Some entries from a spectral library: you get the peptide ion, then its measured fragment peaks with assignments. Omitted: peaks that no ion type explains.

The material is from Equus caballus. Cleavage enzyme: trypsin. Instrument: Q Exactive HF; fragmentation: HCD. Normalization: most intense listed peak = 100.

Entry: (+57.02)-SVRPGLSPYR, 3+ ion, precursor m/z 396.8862
112.09	6	immonium R-NH3
117.07	14	a1
136.08	21	immonium Y
143.12	29	int. GL-CO
155.08	5	int. PG
158.09	9	y1-NH3
171.11	16	int. GL
173.13	12	int. LS-CO
175.12	68	y1
201.12	10	int. LS
216.13	14	a2
218.12	32	y3^2
261.64	6	y4^2
311.18	5	int. RPG
321.16	7	y2-NH3
338.18	33	y2
369.20	23	b7-NH3^2
400.23	13	b3
418.21	12	y3-NH3
435.23	100	y3
464.26	6	y8-H2O^2
464.76	9	y8-NH3^2
473.27	35	y8^2
522.27	46	y4
522.80	30	y9^2
526.31	9	a5
554.30	48	b5
635.35	7	y5
639.39	23	a6
667.39	20	b6
789.42	15	y7
ID confidence: 90%